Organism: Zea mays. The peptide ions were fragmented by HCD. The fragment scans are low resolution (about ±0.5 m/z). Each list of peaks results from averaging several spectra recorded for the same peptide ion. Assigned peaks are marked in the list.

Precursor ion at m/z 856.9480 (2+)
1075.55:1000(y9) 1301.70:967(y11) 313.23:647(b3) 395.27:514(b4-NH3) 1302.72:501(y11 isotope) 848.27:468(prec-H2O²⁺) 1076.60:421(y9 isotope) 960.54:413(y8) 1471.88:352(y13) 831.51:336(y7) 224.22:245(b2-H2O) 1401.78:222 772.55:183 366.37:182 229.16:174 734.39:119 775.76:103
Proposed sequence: QLAVLLDEDPALMER
Posterior probability: 90%
Mods: none | Calculated mass: 1711.8815 Da | Explained intensity: 86% | Order not fixed by the main ion series: Q1-L2, D9-R15